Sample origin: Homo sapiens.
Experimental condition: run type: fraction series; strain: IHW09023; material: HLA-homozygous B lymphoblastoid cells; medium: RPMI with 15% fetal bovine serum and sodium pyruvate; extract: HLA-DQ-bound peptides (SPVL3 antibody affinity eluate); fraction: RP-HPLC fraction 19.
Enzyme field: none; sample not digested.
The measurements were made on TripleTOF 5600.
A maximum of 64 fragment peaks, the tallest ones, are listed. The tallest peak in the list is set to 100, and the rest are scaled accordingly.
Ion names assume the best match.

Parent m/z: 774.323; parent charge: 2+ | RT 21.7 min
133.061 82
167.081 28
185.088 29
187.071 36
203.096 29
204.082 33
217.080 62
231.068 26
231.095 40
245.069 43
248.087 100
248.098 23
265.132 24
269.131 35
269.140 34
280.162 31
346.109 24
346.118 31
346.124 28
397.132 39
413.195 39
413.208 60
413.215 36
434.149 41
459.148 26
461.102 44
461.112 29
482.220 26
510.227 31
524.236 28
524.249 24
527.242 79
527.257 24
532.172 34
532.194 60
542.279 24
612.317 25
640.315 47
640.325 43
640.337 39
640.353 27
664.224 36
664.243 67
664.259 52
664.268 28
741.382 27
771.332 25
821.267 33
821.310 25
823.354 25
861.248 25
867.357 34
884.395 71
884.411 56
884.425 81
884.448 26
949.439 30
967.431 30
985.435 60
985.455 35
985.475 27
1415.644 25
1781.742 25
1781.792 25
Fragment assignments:
y1 +N: 133.061
y2 +D: 248.087
y4 +DA: 434.149
y6 +TE: 664.243
b2 +DE: 245.069
b7: 771.332
b8 +I: 884.395
b9 +T: 985.455
y2-NH3: 231.068
b5-H2O: 524.236
b8-NH3: 867.357
b9-H2O: 967.431
a2: 217.080
int. TED: 346.124
int. PSID: 413.208
int. PSIDN: 527.242
int. PSIDNI: 640.325
Sequence: DEPSIDNITEDADN, high, 99%
Formula: C61H94N16O31; Monoisotopic mass: 1546.6271 Da; Intensity explained: 35%; Cleavages seen: 7 of 13; Protein: Transmembrane protein 200A (TMEM200A, Q86VY9); Protein positions: 301-314; Species: Homo sapiens; Residues the ladder does not order: D1-E2, P3-N7, D11-A12